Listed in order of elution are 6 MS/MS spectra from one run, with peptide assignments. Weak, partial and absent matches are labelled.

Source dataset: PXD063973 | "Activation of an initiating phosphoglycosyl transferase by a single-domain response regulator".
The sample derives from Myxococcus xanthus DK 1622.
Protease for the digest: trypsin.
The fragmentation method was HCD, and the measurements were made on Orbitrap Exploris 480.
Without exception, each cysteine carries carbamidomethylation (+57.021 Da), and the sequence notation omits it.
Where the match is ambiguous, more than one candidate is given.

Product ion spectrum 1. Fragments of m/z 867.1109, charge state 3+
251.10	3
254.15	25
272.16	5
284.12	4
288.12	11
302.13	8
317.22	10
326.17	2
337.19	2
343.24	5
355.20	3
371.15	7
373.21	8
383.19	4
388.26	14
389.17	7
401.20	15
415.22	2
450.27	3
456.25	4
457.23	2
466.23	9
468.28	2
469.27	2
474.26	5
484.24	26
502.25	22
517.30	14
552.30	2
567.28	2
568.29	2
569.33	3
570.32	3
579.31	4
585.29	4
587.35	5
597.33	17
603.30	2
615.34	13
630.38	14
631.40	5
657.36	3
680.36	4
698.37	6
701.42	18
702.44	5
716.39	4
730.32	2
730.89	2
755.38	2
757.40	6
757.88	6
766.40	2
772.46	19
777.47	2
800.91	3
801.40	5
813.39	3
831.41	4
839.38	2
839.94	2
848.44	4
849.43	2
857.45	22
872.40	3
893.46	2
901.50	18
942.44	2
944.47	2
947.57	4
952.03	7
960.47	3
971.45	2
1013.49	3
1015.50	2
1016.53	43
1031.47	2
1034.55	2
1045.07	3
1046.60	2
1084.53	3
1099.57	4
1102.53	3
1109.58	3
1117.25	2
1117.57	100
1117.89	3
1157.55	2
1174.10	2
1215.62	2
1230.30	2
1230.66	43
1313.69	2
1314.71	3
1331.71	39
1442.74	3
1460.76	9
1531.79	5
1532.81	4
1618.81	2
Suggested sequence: SYEEGEPPRGNTYAVGLFSTVPVK via the M+2 peak 50%; or another sequence or form 50%
Assigned peaks: {"251.10": "b_2", "343.24": "y_3", "630.38": "y_6", "777.47": "y_7", "947.57": "y_9", "952.03": "y_18++", "1045.07": "y_20++", "1109.58": "y_21++", "1174.10": "y_22++"}

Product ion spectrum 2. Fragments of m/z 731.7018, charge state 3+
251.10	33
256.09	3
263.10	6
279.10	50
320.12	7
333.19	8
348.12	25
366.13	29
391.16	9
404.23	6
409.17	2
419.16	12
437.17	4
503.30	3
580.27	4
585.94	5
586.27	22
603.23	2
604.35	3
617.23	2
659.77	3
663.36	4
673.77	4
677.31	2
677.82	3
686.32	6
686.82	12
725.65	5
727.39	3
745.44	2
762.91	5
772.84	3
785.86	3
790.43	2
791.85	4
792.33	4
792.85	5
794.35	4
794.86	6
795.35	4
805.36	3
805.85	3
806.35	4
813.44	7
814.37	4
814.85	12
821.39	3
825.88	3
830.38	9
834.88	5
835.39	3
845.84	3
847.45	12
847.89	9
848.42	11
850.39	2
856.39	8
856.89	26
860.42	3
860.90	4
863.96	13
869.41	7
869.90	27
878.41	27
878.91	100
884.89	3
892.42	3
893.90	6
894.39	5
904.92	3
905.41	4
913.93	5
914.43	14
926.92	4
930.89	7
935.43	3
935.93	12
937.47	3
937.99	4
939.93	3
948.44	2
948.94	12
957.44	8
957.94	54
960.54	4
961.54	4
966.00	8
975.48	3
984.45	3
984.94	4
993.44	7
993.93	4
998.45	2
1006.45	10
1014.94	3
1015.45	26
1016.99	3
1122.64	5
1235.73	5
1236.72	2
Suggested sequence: DFGFTTAQPALDLQDELRR 90%
Assigned peaks: {"263.10": "b_2", "320.12": "b_3", "663.36": "y_11++", "727.39": "y_12++", "762.91": "y_13++", "813.44": "y_14++", "863.96": "y_15++", "966.00": "y_17++"}

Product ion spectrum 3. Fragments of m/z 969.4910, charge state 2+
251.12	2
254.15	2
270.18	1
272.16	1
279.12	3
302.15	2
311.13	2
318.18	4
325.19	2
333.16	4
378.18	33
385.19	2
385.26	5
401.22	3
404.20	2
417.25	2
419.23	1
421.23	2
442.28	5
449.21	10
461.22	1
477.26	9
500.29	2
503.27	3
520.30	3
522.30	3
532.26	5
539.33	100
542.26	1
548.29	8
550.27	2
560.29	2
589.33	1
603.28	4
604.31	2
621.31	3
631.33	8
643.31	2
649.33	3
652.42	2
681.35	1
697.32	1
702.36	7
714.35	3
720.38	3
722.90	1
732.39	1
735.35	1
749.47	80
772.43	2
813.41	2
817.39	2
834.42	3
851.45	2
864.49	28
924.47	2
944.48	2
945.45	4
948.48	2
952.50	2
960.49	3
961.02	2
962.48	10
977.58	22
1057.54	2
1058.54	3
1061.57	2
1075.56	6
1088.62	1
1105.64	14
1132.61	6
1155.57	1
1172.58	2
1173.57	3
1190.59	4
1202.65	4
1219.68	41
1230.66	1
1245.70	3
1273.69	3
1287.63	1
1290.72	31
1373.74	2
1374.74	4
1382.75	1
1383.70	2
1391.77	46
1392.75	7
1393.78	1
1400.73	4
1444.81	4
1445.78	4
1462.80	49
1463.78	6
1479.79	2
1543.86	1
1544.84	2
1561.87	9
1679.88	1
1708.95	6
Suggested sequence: EQAESFIAIDTEILETK via the M+1 peak 55%; or another sequence or form 45%
Assigned peaks: {"311.13": "b_3-H2O", "948.48": "y_8", "960.49": "precursor-NH3++", "1061.57": "y_9", "1132.61": "y_10", "1245.70": "y_11", "1392.75": "y_12", "1479.79": "y_13", "1679.88": "y_15"}

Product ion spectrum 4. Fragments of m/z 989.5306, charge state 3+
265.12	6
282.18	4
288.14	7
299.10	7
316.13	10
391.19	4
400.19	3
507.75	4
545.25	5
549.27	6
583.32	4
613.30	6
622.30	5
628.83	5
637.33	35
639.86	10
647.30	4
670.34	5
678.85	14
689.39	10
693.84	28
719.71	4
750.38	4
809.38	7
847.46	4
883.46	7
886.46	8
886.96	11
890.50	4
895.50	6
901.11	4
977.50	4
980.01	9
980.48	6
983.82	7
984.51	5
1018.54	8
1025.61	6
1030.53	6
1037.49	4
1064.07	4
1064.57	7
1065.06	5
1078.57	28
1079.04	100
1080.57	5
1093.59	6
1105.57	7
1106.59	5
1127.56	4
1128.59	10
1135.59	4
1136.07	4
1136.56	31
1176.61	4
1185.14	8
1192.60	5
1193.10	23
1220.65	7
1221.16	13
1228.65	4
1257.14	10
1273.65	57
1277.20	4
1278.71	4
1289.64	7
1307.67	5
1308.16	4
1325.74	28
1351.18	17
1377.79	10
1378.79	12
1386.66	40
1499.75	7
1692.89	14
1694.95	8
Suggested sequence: WEPLALEGTRPETLVPASGACLILSER via the M+1 peak 90%
Assigned peaks: {"282.18": "internal-PLA", "288.14": "a_2", "316.13": "b_2", "391.19": "y_3", "628.83": "y_12-NH3++", "637.33": "y_12++", "886.96": "b_16-NH3++", "1018.54": "y_9", "1064.07": "y_20++", "1064.57": "y_20++ M+1", "1105.57": "y_10", "1128.59": "y_21++", "1135.59": "b_10-H2O", "1136.56": "b_10-NH3", "1176.61": "y_11", "1185.14": "y_22++", "1220.65": "y_23++", "1221.16": "y_23++ M+1", "1273.65": "y_12", "1277.20": "y_24++", "1325.74": "y_25++", "1692.89": "b_15"}

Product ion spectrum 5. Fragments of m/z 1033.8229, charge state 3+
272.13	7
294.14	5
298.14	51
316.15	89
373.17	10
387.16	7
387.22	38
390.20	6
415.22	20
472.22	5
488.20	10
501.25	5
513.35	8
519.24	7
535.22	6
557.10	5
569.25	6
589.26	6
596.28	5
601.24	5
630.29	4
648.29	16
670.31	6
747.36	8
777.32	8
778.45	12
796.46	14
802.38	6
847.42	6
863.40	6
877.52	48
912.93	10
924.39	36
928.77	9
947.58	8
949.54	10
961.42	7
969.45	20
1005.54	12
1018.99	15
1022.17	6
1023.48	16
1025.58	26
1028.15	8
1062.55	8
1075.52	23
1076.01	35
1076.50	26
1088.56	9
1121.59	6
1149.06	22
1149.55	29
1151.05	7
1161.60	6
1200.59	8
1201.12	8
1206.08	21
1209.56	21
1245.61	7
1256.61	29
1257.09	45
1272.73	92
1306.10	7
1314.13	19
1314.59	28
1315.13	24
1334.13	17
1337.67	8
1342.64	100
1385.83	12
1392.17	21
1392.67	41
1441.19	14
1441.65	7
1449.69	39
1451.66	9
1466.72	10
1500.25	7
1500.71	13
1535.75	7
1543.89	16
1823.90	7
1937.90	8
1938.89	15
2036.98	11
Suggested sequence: VTDVGDTNFLVDEQVEKWVFEEENEK via the M+1 peak 99%
Assigned peaks: {"272.13": "internal-DVG", "298.14": "b_3-H2O", "316.15": "b_3", "373.17": "y_3-NH3", "390.20": "y_3", "415.22": "b_4", "519.24": "y_4", "569.25": "b_6-H2O", "596.28": "y_9-H2O++", "630.29": "y_5-H2O", "648.29": "y_5", "670.31": "b_7-H2O", "777.32": "y_6", "802.38": "b_8", "847.42": "y_13++", "924.39": "y_7", "969.45": "y_15++", "1018.99": "y_16++", "1023.48": "y_8", "1075.52": "y_17++", "1149.06": "y_18++", "1161.60": "b_11", "1206.08": "y_19++", "1209.56": "y_9", "1256.61": "y_20++", "1314.13": "y_21++", "1334.13": "y_22-NH3++", "1337.67": "y_10", "1342.64": "y_22++", "1392.17": "y_23++", "1392.67": "y_23++ M+1", "1441.19": "y_24-NH3++", "1449.69": "y_24++", "1466.72": "y_11", "1937.90": "y_15", "1938.89": "y_15 M+1", "2036.98": "y_16"}

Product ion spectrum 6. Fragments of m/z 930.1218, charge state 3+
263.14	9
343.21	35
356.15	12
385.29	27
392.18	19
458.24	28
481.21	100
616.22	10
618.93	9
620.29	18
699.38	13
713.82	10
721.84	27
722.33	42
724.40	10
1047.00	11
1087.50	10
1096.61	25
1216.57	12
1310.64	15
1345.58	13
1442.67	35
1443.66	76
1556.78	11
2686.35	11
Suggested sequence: VYEVEPVDWLLPEEMEQLQDPAR via the M+3 peak 90%
Assigned peaks: {"263.14": "b_2", "343.21": "y_3", "392.18": "b_3", "458.24": "y_4", "620.29": "b_5", "699.38": "y_6", "721.84": "y_12++", "722.33": "y_12++ M+1", "724.40": "internal-PVDWLL", "1087.50": "y_9", "1216.57": "y_10", "1345.58": "y_11", "1442.67": "y_12"}